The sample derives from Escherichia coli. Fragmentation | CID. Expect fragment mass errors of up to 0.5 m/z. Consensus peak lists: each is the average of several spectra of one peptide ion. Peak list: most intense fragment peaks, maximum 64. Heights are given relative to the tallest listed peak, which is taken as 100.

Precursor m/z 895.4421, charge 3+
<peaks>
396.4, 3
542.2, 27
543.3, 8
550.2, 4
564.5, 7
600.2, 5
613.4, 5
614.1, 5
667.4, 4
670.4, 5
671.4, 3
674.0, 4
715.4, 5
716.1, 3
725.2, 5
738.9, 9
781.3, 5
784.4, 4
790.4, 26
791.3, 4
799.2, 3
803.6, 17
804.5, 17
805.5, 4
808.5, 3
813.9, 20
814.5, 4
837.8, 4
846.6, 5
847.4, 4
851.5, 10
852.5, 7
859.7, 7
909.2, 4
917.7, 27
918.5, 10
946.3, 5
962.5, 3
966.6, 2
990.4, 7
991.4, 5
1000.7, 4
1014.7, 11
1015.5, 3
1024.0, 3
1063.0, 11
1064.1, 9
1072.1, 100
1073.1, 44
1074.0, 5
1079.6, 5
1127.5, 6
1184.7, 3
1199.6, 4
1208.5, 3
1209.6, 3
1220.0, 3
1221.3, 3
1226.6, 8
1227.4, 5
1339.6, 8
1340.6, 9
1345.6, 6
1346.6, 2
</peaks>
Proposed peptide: RFEAYHWHVIHEIDGHDPQAVK, 0.99
Modifications: none
Formula: C123H174N36O33
Explained intensity: 59%
Bonds covered: 11 of 21
From protein: Transketolase 2 (tktB, P33570)
Position in protein: 203-224
Order not fixed by the main ion series: R1-W7, I13-D14, G15-H16, P18-Q19, V21-K22
Labelled peaks: 1072.1 (b17++); 917.7 (b14++); 542.2 (y5); 790.4 (b19+++); 813.9 (b20+++); 803.6 (b12++); 1014.7 (b16++); 1063.0 (b17-H2O++); 851.5 (y8); 738.9 (b11++); 1340.6 (b10 isotope); 1226.6 (b9); 1339.6 (b10); 543.3 (y5 isotope); 990.4 (b7); 1345.6 (y12); 1127.5 (b8); 1227.4 (b9 isotope); 1079.6 (y10); 991.4 (b7 isotope); 1220.0 (b20++); 1184.7 (b19++); 1346.6 (y12 isotope)